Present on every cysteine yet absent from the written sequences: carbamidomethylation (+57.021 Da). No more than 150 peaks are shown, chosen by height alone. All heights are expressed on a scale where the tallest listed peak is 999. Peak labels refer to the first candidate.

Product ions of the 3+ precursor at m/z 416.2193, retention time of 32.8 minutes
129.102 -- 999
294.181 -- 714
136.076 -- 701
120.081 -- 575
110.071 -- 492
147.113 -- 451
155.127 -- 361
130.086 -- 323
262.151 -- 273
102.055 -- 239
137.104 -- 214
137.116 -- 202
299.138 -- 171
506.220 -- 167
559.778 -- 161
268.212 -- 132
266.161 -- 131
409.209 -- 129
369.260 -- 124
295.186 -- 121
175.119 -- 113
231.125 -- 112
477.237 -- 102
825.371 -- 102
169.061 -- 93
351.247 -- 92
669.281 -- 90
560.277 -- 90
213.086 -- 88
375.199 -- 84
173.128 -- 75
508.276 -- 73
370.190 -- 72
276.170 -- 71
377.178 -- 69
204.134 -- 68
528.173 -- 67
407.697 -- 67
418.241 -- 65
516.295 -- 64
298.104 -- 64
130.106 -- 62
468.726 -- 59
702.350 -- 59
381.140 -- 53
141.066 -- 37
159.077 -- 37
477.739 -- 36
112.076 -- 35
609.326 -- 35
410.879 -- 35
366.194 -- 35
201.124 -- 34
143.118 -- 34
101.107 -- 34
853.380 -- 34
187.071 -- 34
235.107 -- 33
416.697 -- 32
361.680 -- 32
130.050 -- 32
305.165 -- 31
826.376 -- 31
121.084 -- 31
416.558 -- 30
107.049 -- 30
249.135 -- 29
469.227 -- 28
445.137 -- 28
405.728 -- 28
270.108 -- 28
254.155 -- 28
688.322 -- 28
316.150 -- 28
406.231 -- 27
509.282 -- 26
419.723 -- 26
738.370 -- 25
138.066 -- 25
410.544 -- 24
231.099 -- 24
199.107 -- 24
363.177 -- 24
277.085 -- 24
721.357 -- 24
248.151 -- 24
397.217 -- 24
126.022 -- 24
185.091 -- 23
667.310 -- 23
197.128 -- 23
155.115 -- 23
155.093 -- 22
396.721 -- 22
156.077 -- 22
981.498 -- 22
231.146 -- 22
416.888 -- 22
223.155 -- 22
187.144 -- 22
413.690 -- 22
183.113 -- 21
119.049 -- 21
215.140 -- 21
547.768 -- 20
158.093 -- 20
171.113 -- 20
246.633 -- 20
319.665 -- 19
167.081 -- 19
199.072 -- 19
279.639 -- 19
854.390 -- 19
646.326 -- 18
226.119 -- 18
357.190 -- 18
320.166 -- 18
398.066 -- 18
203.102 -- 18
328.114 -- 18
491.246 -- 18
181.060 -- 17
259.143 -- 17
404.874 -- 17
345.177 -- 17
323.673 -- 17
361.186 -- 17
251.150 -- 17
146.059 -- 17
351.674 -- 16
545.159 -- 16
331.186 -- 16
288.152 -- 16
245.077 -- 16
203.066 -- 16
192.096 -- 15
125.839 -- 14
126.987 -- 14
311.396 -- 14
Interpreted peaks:
- y1-H2O, 129.102
- y2, 294.181
- F immonium, 120.081
- H immonium, 110.071
- y1, 147.113
- y1-NH3, 130.086
- E immonium, 102.055
- y9++, 559.778
- b2, 266.161
- y3, 409.209
- y2 M+1, 295.186
- b8++, 477.237
- y9++ M+1, 560.277
- y4, 508.276
- b6++, 370.190
- y2-H2O, 276.170
- y1-H2O M+1, 130.106
- b8-NH3++, 468.726
- b8++ M+1, 477.739
- y5, 609.326
- p-NH3+++ M+1, 410.879
- a1, 101.107
- b6-NH3++, 361.680
- y5++, 305.165
- F immonium M+1, 121.084
- b2-NH3, 249.135
- b8-NH3++ M+1, 469.227
- TVD internal, 316.150
- y4 M+1, 509.282
- b7++, 419.723
- y6, 738.370
- p-NH3+++, 410.544
- b6-H2O, 721.357
- b2-H2O, 248.151
- y8, 981.498
- b4-NH3++, 246.633
- b5++, 319.665
- y8++, 491.246
- b6-H2O++, 361.186
Shortlist:
1) KHKDETVDFK (prob. 99%)
Elemental formula: C55H87N15O18
Calculated monoisotopic mass: 1245.6354 Da
Mass error: +0.6 ppm
Matched intensity: 50%
Bond coverage: 8 of 9
Protein match: Nuclear body protein SP140 (SP140, Q13342)
Position in protein: 577-586
Species: Homo sapiens
Neutral mass: 1245.636 Da
Residues the ladder does not order: K3-D4

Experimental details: The sample originates from Homo sapiens. Experimental condition: material: formalin-fixed paraffin-embedded tumor tissue; clinical group: diffuse large B-cell lymphoma; mixed: patient tumor and super-SILAC cell line standard; extract: tryptic peptides, strong anion exchange fractionation. The proteins had been digested by trypsin. For these spectra the fragmentation method was HCD.